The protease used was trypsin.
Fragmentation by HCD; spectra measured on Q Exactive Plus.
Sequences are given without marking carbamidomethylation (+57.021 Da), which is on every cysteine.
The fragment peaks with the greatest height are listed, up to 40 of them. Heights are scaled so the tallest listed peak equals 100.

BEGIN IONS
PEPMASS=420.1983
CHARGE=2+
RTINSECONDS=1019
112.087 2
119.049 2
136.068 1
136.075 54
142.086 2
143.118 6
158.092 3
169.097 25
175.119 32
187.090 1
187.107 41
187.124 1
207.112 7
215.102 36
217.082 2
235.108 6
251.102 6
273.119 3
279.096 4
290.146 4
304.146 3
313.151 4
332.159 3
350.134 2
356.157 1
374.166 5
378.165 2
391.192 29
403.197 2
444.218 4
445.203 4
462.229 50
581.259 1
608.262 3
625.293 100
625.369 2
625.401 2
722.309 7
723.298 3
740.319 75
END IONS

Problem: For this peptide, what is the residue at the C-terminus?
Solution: Arginine, R.

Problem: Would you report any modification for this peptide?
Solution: No reportable modification.

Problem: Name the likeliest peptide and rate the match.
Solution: VDYATDR
Match confidence: firm
Runners-up: none close

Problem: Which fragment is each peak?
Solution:
ion	m/z
Imm-R-NH3	112.087
Imm-Y	136.075
y1-NH3	158.092
y1	175.119
a2	187.107
internal-YA-CO	207.112
b2	215.102
internal-TD	217.082
internal-YA	235.108
internal-DY-CO	251.102
y2-NH3	273.119
internal-DY	279.096
y2	290.146
y5-H2O 2+	304.146
y5 2+	313.151
internal-DYA	350.134
y3-NH3	374.166
b3	378.165
y3	391.192
y4-H2O	444.218
y4-NH3	445.203
y4	462.229
y5-NH3	608.262
y5	625.293
y6-H2O	722.309
y6-NH3	723.298
y6	740.319

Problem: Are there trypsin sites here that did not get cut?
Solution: Count: 0.

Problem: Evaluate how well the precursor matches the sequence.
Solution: The error is -0.1 ppm relative to the theoretical m/z of 420.1983.